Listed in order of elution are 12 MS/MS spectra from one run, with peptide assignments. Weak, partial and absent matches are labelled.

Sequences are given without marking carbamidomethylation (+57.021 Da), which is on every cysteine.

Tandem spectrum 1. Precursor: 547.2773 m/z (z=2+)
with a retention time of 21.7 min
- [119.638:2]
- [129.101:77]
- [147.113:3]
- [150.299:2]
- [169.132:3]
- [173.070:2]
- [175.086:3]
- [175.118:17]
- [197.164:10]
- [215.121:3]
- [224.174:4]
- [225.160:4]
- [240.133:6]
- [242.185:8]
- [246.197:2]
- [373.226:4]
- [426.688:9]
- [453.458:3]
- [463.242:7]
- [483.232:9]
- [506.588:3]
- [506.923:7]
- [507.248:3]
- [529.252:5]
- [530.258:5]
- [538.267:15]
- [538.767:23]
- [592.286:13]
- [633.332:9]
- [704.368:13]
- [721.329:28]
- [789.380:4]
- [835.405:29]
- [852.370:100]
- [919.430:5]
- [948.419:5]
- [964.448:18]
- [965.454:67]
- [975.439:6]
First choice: KLMEECKR
Match probability: 99%
Other possibilities: none in contention
Labelled peaks: 175.12 -> y1, 224.17 -> b2-18, 225.16 -> b2-17, 242.19 -> b2, 373.23 -> b3, 426.69 -> y6^2, 463.24 -> y3, 483.23 -> y7^2, 538.27 -> prec-18^2, 538.77 -> prec-17^2, 592.29 -> y4, 721.33 -> y5, 852.37 -> y6, 919.43 -> b7, 948.42 -> y7-17, 965.45 -> y7
Apparently also in the isolation window: KEMASGVNTR (2+, m/z 546.78): 633.33 -> y6, 704.37 -> y7, 835.41 -> y8, 964.45 -> y9

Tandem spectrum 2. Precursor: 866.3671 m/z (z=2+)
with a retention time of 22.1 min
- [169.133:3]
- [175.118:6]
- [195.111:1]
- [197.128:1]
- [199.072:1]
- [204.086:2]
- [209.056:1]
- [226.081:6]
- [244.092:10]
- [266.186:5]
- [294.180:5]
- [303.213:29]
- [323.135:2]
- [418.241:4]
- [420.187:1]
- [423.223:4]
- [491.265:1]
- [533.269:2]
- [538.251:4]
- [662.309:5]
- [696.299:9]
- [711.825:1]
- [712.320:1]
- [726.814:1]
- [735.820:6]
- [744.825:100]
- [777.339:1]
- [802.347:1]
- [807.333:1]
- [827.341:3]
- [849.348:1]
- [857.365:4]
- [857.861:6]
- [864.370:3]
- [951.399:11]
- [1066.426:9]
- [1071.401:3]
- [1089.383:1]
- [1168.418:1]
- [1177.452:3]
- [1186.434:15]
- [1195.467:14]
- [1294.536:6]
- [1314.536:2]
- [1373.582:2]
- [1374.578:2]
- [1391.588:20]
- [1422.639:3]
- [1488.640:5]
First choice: ENPPVEDSSDEDDKR
Match probability: 99%
Other possibilities: none in contention
Labelled peaks: 169.13 -> int(PV-28), 175.12 -> y1, 195.11 -> int(PP), 197.13 -> int(PV), 226.08 -> b2-18, 244.09 -> b2, 294.18 -> int(PPV), 303.21 -> y2, 323.14 -> b3-18, 418.24 -> y3, 420.19 -> b4-18, 423.22 -> int(PPVE), 533.27 -> y4, 538.25 -> int(PPVED), 662.31 -> y5, 696.30 -> y12^2, 735.82 -> y13-18^2, 744.83 -> y13^2, 777.34 -> y6, 857.37 -> prec-18^2, 857.86 -> prec-17^2, 864.37 -> y7, 951.40 -> y8, 1066.43 -> y9, 1177.45 -> y10-18, 1195.47 -> y10, 1294.54 -> y11, 1373.58 -> y12-18, 1374.58 -> y12-18 M+1, 1391.59 -> y12, 1488.64 -> y13

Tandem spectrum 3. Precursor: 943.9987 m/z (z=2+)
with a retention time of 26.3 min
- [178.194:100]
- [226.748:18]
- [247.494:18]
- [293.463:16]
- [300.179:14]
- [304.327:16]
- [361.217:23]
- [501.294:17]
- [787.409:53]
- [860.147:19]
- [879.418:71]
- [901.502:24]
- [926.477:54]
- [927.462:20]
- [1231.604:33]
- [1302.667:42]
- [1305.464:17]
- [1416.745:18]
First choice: KQQSIAGSADSKPIDVSR
Match probability: 60%
Other possibilities: none in contention
Labelled peaks: 361.22 -> y3, 901.50 -> y8, 1231.60 -> y12, 1302.67 -> y13

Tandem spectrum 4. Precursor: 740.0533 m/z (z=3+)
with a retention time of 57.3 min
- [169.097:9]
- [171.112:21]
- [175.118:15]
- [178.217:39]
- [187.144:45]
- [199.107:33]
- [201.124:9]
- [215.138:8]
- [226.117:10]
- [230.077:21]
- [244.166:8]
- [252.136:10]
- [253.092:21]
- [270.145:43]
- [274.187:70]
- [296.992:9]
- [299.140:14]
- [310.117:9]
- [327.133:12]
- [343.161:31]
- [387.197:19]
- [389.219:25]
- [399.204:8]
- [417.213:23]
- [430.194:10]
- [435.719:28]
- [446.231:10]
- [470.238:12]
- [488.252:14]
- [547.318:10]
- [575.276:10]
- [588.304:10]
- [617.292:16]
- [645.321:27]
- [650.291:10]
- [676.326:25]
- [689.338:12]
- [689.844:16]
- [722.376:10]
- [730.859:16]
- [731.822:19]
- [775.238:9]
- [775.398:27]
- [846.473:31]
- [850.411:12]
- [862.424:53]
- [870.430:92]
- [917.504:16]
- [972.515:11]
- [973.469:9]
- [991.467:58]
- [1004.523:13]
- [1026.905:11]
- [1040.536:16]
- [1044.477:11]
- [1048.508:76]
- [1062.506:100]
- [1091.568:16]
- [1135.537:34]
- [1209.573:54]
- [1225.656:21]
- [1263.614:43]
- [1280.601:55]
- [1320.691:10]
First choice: YYNKPLLGQTGLPQGPSEQK
Match probability: 90%
Other possibilities: none in contention
Labelled peaks: 299.14 -> a2, 327.13 -> b2, 387.20 -> y7^2, 435.72 -> y8^2, 588.30 -> y5, 645.32 -> y6, 870.43 -> y8, 972.52 -> b18^2, 1040.54 -> y10
Apparently also in the isolation window: NDLSPTTVMSEGAR (2+, m/z 739.35): 175.12 -> y1, 230.08 -> b2, 343.16 -> b3, 430.19 -> b4, 650.29 -> y6, 850.41 -> y8, 1048.51 -> y10, 1135.54 -> y11

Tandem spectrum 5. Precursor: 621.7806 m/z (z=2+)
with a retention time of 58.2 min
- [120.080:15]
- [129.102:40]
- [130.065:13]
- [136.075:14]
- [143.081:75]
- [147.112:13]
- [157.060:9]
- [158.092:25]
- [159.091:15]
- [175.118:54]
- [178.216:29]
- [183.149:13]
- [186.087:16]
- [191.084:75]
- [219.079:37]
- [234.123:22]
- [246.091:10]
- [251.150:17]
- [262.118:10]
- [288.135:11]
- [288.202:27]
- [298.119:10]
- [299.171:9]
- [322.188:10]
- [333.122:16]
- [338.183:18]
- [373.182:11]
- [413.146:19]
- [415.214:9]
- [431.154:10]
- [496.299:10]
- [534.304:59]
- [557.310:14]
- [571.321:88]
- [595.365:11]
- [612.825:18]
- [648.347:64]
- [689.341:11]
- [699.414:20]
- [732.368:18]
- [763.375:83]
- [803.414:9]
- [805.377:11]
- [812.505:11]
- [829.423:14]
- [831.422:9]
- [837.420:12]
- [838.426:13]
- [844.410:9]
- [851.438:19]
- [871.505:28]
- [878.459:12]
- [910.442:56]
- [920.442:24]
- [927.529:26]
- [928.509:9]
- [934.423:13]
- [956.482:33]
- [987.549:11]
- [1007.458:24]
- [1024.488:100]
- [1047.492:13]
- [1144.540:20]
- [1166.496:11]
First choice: SMNFDNPVYR
Match probability: 99%
Other possibilities: none in contention
Labelled peaks: 120.08 -> imm F, 136.08 -> imm Y, 158.09 -> y1-17, 175.12 -> y1, 191.08 -> a2, 219.08 -> b2, 234.12 -> int(NF-28), 246.09 -> int(MN), 262.12 -> int(NF), 333.12 -> b3, 338.18 -> y2, 373.18 -> y6-18^2, 534.30 -> y4, 648.35 -> y5, 763.38 -> y6, 910.44 -> y7, 1007.46 -> y8-17, 1024.49 -> y8

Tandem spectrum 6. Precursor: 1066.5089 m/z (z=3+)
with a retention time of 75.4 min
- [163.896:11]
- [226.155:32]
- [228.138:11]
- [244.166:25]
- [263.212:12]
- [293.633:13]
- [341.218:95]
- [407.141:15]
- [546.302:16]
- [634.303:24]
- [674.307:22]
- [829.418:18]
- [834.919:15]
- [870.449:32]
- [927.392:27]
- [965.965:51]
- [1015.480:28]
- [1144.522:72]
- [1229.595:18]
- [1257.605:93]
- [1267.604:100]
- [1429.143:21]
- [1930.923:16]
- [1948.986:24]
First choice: FRLEAPDADELPKGEFDPGQDTYQHPPK
Match probability: 90%
Other possibilities: none in contention
Labelled peaks: 226.16 -> y2-18, 244.17 -> y2, 341.22 -> y3, 546.30 -> b4, 634.30 -> y11^2, 829.42 -> b7, 834.92 -> b15^2, 870.45 -> y7, 965.97 -> b17^2, 1015.48 -> b9, 1144.52 -> b10, 1257.61 -> b11, 1267.60 -> y11, 1429.14 -> b25^2, 1930.92 -> b17

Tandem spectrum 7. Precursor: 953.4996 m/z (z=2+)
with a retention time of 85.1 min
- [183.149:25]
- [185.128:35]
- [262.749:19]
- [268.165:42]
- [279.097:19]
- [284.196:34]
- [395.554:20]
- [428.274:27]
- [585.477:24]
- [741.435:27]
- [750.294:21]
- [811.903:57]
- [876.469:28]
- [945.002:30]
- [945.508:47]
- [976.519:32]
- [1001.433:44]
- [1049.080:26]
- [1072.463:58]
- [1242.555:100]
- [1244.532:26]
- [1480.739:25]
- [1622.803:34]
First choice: ALVPLGIGIATGEQCHNR
Match probability: 90%
Other possibilities: none in contention
Labelled peaks: 185.13 -> b2, 268.17 -> int(PLG), 284.20 -> b3, 811.90 -> y15^2, 1072.46 -> y9, 1242.56 -> y11, 1622.80 -> y15

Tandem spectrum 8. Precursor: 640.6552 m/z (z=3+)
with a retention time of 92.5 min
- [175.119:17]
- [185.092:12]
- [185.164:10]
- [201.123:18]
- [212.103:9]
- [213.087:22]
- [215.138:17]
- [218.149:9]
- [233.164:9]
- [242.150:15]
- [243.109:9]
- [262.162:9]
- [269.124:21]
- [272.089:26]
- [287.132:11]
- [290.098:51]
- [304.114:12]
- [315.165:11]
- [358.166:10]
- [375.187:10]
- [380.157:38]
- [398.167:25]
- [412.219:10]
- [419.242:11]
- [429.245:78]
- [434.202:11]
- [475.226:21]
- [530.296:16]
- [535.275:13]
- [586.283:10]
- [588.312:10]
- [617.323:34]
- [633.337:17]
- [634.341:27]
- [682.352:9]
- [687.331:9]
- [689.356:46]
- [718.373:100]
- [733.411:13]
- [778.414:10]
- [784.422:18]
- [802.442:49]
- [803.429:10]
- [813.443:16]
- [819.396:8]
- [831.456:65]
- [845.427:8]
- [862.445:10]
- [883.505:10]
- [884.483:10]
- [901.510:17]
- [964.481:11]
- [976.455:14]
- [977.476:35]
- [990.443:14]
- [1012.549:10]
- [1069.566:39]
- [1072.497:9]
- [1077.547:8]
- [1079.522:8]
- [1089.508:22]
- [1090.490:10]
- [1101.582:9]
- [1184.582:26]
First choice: SSDITSDLGNVLTSTPNAK
Match probability: 99%
Other possibilities: none in contention
Labelled peaks: 201.12 -> y2-17, 212.10 -> int(PN), 215.14 -> int(IT), 218.15 -> y2, 272.09 -> b3-18, 290.10 -> b3, 304.11 -> int(TSD), 315.17 -> y3-17, 412.22 -> y4-17, 429.25 -> y4, 530.30 -> y5, 617.32 -> y6, 718.37 -> y7, 813.44 -> y8-18, 831.46 -> y8, 990.44 -> b10, 1072.50 -> b11-17, 1089.51 -> b11, 1101.58 -> y11, 1184.58 -> b12-18

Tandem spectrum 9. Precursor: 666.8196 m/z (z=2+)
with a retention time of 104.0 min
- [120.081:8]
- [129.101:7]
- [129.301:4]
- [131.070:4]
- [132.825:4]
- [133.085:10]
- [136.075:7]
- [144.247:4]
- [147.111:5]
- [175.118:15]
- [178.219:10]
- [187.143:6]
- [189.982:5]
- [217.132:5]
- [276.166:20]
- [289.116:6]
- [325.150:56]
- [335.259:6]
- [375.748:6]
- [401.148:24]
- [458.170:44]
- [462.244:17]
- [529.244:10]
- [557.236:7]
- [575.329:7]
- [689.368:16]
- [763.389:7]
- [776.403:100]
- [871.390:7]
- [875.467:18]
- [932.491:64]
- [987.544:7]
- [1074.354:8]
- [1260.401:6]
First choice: [Gln->pyro-Glu]-QTGMGVSNLWTR
Match probability: 99%
Other possibilities: none in contention
Labelled peaks: 175.12 -> y1, 276.17 -> y2, 401.15 -> b4, 458.17 -> b5, 462.24 -> y3, 529.24 -> a6, 557.24 -> b6, 575.33 -> y4, 689.37 -> y5, 776.40 -> y6, 871.39 -> b9, 875.47 -> y7, 932.49 -> y8

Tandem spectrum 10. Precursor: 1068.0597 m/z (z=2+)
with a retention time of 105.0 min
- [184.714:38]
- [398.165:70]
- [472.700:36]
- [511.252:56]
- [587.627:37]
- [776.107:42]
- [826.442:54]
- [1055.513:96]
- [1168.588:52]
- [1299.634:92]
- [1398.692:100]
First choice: LIPGDQIVMINDEPVSAAPR
Match probability: 90%
Other possibilities: none in contention
Labelled peaks: 398.17 -> int(PGDQ), 511.25 -> int(PGDQI), 826.44 -> y8, 1055.51 -> y10, 1168.59 -> y11, 1299.63 -> y12, 1398.69 -> y13

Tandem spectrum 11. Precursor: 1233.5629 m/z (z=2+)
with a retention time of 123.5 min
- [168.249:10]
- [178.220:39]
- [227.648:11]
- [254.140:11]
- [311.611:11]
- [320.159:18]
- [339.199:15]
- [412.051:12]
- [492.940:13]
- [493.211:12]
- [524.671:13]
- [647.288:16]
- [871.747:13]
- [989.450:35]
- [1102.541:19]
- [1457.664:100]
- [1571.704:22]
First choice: TAFLAEDFNPEEINLDCTNPR
Match probability: 90%
Other possibilities: none in contention
Labelled peaks: 320.16 -> b3, 647.29 -> y5, 989.45 -> y8, 1102.54 -> y9, 1457.66 -> y12, 1571.70 -> y13

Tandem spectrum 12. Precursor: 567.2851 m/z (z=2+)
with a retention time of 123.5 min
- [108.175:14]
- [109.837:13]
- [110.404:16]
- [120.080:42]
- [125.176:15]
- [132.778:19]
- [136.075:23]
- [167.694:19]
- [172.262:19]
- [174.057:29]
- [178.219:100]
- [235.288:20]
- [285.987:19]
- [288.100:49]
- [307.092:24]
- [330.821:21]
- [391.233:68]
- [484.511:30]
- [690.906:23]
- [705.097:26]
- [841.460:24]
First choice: [Acetyl]-MNALDGVPFK
Match probability: 90%
Other possibilities: none in contention
Labelled peaks: 120.08 -> imm F, 174.06 -> b1, 288.10 -> b2, 391.23 -> y3

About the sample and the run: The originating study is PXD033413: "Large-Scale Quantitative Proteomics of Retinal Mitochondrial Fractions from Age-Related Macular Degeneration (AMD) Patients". The sample was obtained from Homo sapiens. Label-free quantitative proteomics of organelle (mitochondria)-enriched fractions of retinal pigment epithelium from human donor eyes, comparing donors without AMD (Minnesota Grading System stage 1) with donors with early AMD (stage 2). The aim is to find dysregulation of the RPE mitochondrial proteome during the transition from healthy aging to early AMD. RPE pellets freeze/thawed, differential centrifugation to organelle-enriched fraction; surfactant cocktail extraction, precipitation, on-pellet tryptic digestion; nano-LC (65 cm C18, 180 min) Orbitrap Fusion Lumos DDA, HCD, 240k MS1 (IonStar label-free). Sample conditions: material: retinal pigment epithelium, organelle-enriched fraction; clinical group: no AMD (Minnesota Grading System stage 1). Peptides were produced with trypsin as the protease. Note that the instrument was Orbitrap Fusion Lumos.